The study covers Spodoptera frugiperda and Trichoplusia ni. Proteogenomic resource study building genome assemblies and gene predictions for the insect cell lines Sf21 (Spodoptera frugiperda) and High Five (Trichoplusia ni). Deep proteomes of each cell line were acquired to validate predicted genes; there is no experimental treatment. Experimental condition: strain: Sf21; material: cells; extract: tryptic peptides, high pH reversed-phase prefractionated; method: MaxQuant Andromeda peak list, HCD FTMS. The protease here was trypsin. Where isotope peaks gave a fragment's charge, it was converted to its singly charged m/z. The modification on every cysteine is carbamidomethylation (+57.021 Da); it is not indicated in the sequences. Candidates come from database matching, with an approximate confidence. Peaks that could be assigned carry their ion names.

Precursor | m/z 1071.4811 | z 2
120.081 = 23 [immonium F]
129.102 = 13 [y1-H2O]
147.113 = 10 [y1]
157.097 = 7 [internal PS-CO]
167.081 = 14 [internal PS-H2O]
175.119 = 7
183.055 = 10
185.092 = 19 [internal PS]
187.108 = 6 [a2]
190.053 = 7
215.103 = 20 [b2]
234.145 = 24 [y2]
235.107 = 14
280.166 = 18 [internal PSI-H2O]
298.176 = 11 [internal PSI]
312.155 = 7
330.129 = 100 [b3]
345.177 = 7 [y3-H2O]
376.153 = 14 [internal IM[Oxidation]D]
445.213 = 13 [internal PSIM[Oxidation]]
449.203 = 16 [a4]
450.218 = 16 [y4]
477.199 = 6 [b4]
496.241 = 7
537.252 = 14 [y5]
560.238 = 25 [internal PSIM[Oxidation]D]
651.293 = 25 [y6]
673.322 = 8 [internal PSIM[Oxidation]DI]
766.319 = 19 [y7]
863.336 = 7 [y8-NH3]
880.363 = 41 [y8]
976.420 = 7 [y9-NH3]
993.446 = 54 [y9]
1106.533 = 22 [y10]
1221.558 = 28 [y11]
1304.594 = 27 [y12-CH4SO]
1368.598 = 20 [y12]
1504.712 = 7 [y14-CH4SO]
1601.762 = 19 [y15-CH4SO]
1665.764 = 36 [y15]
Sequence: VDDFPSIM[Oxidation]DILNDNSSESK
Probability correct: 0.99
Error: +0.3 ppm; Bonds covered: 14 of 18; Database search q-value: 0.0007; Stretches of unproven order: V1-D2, P5-I7, S16-E17